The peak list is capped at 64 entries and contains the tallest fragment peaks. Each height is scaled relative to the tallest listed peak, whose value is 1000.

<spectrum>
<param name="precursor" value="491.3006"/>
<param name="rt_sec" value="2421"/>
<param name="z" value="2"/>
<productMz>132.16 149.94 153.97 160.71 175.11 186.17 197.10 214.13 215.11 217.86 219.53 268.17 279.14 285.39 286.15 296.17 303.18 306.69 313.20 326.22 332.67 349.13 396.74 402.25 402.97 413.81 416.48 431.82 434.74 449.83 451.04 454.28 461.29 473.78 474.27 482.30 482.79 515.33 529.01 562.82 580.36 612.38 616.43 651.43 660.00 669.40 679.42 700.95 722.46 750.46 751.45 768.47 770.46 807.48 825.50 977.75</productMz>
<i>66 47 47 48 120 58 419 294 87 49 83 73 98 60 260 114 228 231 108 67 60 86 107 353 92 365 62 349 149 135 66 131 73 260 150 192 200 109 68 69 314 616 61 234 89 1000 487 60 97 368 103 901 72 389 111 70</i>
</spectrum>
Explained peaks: {"y3": 303.18, "y4": 402.25, "y5": 515.33, "y6": 612.38, "y6++": 306.69, "y7": 669.40, "y8": 768.47, "b2": 214.13, "b3": 313.20, "b6": 580.36, "b7": 679.42, "b8": 750.46, "b9": 807.48, "y2-NH3": 215.11, "y3-NH3": 286.15, "y8-NH3": 751.45, "y9-NH3++": 454.28, "b2-NH3": 197.10, "b3-NH3": 296.17, "a7": 651.43, "a8": 722.46, "precursor-H2O++": 482.30, "precursor-NH3++": 482.79}
Peptide candidates:
  GRVGPLVAGR	very high
Chemical formula: C42H76N16O11
Theoretical neutral mass: 980.5879 Da
Intensity explained: 68%
Cleavages seen: 8 of 9
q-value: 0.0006
Source protein: Platelet glycoprotein Ib alpha chain (GP1BA, P07359)
Residues: 617-626
Order taken from the database: G1-R2

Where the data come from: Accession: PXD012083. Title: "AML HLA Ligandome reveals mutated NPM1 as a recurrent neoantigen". The specimen is from Homo sapiens. Conditions of this sample: material: peripheral blood mononuclear cells; clinical group: acute myeloid leukemia; extract: HLA-bound peptides (immunoprecipitation). The peptides were measured without protease digestion. Fragmentation mode: CID.